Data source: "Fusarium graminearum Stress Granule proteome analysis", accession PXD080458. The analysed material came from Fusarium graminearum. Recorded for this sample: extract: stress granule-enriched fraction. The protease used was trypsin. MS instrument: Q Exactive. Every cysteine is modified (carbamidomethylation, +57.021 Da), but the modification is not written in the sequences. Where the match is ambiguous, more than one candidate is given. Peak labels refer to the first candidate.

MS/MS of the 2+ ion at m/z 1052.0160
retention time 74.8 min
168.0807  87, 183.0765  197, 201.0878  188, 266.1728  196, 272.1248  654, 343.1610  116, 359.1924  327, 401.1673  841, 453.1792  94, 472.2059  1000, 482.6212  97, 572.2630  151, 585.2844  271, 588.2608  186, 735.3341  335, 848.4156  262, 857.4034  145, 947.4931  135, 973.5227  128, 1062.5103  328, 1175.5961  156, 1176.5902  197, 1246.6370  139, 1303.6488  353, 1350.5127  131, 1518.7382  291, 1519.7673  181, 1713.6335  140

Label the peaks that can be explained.
359.1924 -> y3 +PDK; 588.2608 -> y5 +ND; 735.3341 -> y6 +F; 848.4156 -> y7 +I; 947.4931 -> y8 +V; 1062.5103 -> y9 +D; 1175.5961 -> y10 +L; 1246.6370 -> y11 +A; 1303.6488 -> y12 +G; 1518.7382 -> y14 +SQ; 201.0878 -> b2 +[Acetyl]-SA; 272.1248 -> b3 +A; 401.1673 -> b4 +E; 472.2059 -> b5 +A; 585.2844 -> b6 +L; 857.4034 -> b9 +SQG; 183.0765 -> b2-H2O; 343.1610 -> int AAEA; 1176.5902 -> y10 M+1

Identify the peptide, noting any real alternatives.
[Acetyl]-SAAEALSQGALDVIFNDPDK - 0.99

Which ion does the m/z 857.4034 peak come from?
m/z: 857.4034 | Ion: b9 | Description: the first 9 residues (SAAEALSQG), charge 1+

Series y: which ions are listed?
y3, y5, y6, y7, y8, y9, y10, y11, y12 and y14.

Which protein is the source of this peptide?
Replication protein A subunit (FUG_LOCUS35179, A0A4E9DLU2, Gibberella zeae), residues 44 to 63.

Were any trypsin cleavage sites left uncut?
It has none.